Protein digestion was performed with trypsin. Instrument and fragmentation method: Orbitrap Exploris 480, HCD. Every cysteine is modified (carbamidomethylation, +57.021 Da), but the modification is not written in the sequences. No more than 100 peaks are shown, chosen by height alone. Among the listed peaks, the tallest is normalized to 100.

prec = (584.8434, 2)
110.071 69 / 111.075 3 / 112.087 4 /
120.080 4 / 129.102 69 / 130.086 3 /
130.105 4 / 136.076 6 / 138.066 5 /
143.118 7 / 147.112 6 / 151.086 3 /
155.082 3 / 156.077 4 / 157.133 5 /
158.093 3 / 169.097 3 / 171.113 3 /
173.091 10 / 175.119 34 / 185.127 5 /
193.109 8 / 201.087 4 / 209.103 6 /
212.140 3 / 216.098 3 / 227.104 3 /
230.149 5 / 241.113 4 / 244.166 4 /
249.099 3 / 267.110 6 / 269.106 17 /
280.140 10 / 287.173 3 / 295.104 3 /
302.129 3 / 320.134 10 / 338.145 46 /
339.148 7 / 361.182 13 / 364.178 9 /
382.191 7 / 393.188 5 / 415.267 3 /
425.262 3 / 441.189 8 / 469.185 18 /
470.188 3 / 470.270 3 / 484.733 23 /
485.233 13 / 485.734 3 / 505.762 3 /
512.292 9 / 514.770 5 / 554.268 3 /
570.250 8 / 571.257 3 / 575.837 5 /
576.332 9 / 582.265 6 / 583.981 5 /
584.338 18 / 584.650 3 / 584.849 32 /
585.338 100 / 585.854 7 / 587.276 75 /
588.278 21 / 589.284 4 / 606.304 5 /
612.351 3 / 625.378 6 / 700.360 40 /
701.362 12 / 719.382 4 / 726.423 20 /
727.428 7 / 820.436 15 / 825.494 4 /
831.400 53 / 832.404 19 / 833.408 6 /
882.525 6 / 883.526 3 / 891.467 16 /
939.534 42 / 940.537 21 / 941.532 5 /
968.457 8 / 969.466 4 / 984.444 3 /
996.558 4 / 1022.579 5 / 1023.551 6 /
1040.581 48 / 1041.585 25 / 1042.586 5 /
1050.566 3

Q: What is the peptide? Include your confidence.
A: KTGGVTISHLR, probability 0.99

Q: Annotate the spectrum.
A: 110.071 is imm. H | 1040.581 is y10 | 939.534 is y9 | 175.119 is y1 | 1041.585 is y10 isotope | 940.537 is y9 isotope | 726.423 is y6 | 576.332 is precursor-NH3++ | 512.292 is y4 | 727.428 is y6 isotope | 1023.551 is y10-NH3 | 882.525 is y8 | 625.378 is y5 | 1042.586 is y10 2nd isotope | 230.149 is b2 | 575.837 is precursor-H2O++ | 1022.579 is y10-H2O | 941.532 is y9 2nd isotope | 825.494 is y7 | 112.087 is imm. R-NH3 | 158.093 is y1-NH3 | 212.140 is b2-H2O | 425.262 is y3 | 883.526 is y8 isotope | 111.075 is imm. H isotope | 287.173 is b3 | 470.270 is y9++ | 216.098 is internal TGG
Likely interfering peptide: AEHMIPEGER (2+, m/z 584.77): 201.087 is b2 | 338.145 is b3 | 361.182 is y3 | 469.185 is b4 | 582.265 is b5 | 587.276 is y5 | 700.360 is y6 | 831.400 is y7 | 968.457 is y8